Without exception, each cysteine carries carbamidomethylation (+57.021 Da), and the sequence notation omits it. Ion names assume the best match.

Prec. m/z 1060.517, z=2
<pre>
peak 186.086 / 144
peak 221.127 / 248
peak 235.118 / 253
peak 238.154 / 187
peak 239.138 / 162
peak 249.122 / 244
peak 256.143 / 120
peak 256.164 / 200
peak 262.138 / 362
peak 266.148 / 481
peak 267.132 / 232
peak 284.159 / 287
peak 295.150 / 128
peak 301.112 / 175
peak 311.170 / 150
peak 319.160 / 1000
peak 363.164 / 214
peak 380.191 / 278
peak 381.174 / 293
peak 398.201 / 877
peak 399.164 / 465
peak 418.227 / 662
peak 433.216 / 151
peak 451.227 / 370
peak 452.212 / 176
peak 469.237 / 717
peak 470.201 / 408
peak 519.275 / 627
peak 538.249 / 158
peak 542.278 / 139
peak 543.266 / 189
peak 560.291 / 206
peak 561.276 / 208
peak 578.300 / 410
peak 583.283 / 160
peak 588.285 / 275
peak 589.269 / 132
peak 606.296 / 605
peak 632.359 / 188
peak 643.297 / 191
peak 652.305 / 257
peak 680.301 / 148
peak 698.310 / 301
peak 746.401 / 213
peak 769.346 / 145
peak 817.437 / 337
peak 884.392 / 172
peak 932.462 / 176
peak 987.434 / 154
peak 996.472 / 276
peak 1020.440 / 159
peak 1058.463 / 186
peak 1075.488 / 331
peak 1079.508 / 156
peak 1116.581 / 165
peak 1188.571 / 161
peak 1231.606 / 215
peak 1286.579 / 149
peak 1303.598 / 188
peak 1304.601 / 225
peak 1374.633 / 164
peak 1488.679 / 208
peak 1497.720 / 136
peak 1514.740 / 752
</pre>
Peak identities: no ion series assigned
Hits: not identified
Precursor neutral mass: 2119.019 Da

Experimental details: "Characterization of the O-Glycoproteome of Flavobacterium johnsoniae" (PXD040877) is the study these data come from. The sample was sourced from Flavobacterium johnsoniae UW101. The protease here was trypsin. Acquisition was done on Orbitrap Fusion Lumos.